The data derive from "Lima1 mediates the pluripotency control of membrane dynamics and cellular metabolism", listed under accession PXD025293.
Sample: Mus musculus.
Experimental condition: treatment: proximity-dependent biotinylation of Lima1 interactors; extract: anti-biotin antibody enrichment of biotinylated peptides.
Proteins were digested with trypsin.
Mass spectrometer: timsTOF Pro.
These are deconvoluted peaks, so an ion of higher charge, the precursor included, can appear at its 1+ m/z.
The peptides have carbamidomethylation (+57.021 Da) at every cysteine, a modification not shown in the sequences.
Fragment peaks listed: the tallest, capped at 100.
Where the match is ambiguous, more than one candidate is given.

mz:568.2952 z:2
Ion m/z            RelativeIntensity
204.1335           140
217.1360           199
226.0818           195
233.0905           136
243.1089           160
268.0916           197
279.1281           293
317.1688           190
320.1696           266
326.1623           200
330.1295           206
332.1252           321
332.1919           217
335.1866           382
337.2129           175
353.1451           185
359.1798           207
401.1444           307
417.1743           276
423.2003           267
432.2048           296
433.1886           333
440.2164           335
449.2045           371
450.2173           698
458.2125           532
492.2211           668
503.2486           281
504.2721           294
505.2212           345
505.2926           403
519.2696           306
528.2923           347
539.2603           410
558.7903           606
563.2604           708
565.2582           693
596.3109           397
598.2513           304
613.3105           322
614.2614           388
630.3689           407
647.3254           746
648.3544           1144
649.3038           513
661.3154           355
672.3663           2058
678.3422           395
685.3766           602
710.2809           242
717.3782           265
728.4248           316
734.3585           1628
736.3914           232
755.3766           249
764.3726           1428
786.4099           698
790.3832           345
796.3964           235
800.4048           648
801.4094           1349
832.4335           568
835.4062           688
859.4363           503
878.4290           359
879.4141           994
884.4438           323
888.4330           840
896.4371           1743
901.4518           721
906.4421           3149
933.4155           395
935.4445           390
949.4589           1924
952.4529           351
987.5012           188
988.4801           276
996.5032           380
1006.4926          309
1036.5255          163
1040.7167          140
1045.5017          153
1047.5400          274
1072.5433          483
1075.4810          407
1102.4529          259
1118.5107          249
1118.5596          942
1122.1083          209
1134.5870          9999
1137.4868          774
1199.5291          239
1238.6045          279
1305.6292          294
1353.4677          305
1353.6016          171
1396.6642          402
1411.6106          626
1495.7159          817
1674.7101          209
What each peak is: nothing assigned
Putative peptide: unidentified
Precursor neutral mass: 1134.576 Da